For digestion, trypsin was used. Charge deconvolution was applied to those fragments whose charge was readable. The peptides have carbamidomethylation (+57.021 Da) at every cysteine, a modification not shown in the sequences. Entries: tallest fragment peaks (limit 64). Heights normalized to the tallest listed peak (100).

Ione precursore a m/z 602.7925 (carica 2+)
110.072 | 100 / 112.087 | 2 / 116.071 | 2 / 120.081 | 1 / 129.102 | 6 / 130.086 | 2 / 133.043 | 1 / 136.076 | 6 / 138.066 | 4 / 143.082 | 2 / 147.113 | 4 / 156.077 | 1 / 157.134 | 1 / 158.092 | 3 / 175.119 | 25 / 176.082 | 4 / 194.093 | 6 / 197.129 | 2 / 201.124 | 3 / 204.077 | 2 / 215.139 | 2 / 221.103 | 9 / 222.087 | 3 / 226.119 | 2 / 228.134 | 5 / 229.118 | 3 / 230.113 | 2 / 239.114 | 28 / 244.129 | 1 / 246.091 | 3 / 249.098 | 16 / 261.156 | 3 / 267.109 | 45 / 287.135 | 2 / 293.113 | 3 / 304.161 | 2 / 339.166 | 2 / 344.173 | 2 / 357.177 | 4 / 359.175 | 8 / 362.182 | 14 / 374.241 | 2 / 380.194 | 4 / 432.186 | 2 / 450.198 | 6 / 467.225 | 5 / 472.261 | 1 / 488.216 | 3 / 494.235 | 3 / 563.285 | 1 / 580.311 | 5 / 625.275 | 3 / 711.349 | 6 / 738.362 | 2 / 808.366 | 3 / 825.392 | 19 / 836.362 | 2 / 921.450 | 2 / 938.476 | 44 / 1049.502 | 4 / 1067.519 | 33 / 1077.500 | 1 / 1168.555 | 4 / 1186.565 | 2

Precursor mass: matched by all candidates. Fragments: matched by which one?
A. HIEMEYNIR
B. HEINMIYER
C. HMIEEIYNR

B fits best.

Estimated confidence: confident
Ions assigned: 110.072 (immonium H), 112.087 (immonium R-NH3), 136.076 (immonium Y), 158.092 (y1-NH3), 175.119 (y1), 228.134 (int. IN), 239.114 (a2), 246.091 (int. NM), 249.098 (b2-H2O), 267.109 (b2), 287.135 (y2-NH3), 293.113 (int. YE), 304.161 (y2), 339.166 (int. EIN-H2O), 357.177 (int. EIN), 359.175 (int. INM), 362.182 (b3-H2O), 380.194 (b3), 450.198 (y3-NH3), 467.225 (y3), 472.261 (int. INMI), 488.216 (int. EINM), 494.235 (b4), 563.285 (y4-NH3), 580.311 (y4), 625.275 (b5), 711.349 (y5), 738.362 (b6), 808.366 (y6-NH3), 825.392 (y6), 921.450 (y7-NH3), 938.476 (y7), 1049.502 (y8-H2O), 1067.519 (y8)